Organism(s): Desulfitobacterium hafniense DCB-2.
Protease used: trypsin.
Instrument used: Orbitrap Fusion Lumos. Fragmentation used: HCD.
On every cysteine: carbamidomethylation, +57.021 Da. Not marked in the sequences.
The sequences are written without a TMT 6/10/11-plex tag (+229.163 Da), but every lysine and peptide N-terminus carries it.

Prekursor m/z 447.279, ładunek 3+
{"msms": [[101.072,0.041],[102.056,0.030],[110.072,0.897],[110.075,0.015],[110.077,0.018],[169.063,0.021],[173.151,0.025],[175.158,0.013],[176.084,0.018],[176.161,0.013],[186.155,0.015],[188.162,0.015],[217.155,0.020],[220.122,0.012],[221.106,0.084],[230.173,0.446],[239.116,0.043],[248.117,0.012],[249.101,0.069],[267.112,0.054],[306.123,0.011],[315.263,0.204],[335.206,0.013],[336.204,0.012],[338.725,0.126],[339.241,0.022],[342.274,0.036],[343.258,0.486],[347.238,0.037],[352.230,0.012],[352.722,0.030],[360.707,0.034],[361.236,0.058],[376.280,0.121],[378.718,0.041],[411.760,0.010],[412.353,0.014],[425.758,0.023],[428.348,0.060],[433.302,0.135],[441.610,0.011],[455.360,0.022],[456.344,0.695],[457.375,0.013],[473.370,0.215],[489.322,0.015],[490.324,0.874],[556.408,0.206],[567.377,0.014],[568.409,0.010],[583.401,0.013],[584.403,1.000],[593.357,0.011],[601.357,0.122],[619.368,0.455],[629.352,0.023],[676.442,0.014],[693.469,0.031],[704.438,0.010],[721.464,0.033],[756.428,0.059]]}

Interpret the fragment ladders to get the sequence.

The neutral mass calculated from the precursor m/z 447.279 and charge 3+ is 1338.815 Da.

Reading the y ions from the C-terminus, with water plus a proton (19.018) as the start:
y1 376.280: +357.262 = K(+229.16)
y2 433.302: +57.022 = G
y3 490.324: +57.022 = G
y4 619.368: +129.044 = E
y5 756.428: +137.060 = H
From the final y ion to the full peptide (MH+): 583.39 = unidentified residues

b series, read from the N-terminus, starting from a proton (1.007):
b1 343.258: +342.251 = L/I with the terminal +229.16
b2 456.344: +113.086 = L/I
b3 584.403: +128.059 = Q
b4 721.464: +137.061 = H

matched_peptide = ILQHEGGK; calculated_mass = 1338.803 Da. Caveat: nothing in these steps tells L from I.

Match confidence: confident, 99%
Annotation: 101.07: Q immonium; 102.06: E immonium; 110.07: H immonium; 217.16: y(2) 2+; 230.17: cleaved tag; 239.12: int. HE-CO; 249.10: int. HE-H2O; 267.11: int. HE; 315.26: a(1); 343.26: b(1); 352.23: b(4)-H2O 2+; 352.72: b(4)-NH3 2+; 361.24: b(4) 2+; 376.28: y(1); 378.72: y(5) 2+; 425.76: b(5) 2+; 428.35: a(2); 433.30: y(2); 456.34: b(2); 490.32: y(3); 556.41: a(3); 567.38: b(3)-NH3; 584.40: b(3); 601.36: y(4)-H2O; 619.37: y(4); 693.47: a(4); 704.44: b(4)-NH3; 721.46: b(4); 756.43: y(5)